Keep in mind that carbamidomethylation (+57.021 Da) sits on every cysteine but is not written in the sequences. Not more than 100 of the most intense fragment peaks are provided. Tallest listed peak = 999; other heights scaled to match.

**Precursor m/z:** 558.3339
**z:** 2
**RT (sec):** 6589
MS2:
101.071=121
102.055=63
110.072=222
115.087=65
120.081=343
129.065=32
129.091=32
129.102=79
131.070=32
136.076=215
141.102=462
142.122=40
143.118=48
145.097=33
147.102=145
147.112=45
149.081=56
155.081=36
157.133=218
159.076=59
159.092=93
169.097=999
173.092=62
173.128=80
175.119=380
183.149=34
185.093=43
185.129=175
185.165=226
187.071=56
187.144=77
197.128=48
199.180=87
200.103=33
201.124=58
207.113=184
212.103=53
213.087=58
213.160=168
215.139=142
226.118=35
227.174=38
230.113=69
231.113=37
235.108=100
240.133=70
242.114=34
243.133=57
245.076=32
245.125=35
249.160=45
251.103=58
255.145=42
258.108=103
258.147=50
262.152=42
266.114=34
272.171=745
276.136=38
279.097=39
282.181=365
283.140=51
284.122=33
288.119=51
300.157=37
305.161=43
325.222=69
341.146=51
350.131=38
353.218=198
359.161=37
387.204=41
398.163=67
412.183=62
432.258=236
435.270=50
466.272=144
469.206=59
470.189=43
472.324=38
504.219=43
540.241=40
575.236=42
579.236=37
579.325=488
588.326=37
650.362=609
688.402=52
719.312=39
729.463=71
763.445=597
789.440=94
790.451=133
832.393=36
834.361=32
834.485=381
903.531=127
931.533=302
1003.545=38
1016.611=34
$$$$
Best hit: LAPALAFGLSR 0.99
PTMs: none
Formula: C52H86N14O13
Error: +3.0 ppm
Backbone bonds with an ion: 8 of 10
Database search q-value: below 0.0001
Order taken from the database: L1-A2, G8-L9
Peak assignments: 120.081 F immonium, 157.133 a2, 175.119 y1, 185.129 b2, 240.133 internal APA, 245.125 y2-NH3, 258.147 internal GLS, 262.152 y2, 276.136 internal AFG, 282.181 b3, 325.222 a4, 353.218 b4, 432.258 y4, 466.272 y9^2+, 579.325 y5, 650.362 y6, 763.445 y7, 834.485 y8, 931.533 y9

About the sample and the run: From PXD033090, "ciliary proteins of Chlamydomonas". The sample was taken from Chlamydomonas reinhardtii. Proteins were cut into peptides with trypsin. Acquisition: HCD on Q Exactive HF.